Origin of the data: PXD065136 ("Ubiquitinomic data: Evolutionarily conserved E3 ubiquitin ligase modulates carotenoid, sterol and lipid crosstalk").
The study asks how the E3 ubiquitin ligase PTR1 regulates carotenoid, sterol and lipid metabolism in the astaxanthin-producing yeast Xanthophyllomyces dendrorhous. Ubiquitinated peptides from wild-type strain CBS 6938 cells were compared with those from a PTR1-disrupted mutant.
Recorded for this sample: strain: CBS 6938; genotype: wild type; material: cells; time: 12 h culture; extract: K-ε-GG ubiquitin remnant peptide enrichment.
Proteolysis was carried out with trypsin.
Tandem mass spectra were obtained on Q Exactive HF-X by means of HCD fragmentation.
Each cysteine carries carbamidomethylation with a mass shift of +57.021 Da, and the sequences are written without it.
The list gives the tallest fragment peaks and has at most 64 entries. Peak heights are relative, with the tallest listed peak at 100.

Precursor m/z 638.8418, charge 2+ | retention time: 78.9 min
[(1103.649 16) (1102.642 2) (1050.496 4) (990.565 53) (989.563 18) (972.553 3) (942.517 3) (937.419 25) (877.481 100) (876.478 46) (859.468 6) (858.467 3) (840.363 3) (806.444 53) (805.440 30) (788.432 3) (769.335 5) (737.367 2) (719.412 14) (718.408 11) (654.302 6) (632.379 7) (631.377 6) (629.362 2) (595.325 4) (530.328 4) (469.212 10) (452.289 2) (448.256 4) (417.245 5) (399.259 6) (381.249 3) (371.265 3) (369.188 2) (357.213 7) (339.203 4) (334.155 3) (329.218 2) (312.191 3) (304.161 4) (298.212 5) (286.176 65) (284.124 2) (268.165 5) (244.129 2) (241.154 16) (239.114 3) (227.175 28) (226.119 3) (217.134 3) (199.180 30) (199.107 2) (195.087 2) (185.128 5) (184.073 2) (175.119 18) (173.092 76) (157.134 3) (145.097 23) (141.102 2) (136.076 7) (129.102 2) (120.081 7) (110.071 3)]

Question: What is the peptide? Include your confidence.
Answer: {"LIIPADMGYGAR": "98%"}

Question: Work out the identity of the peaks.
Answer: imm(Y) at 136.076, y1 at 175.119, a2 at 199.180, b2 at 227.175, y9^2 at 469.212, y6 at 654.302, y7 at 769.335, y8 at 840.363, y9 at 937.419, y10 at 1050.496
Probably mixed in: TALLASSTLLER, charge 2, m/z 637.87; its peaks: b2 at 173.092, b3 at 286.176, y2 at 304.161, b4 at 399.259, y3 at 417.245, y4 at 530.328, y5 at 631.377, y6 at 718.408, y7 at 805.440, y8 at 876.478, y9 at 989.563, y10 at 1102.642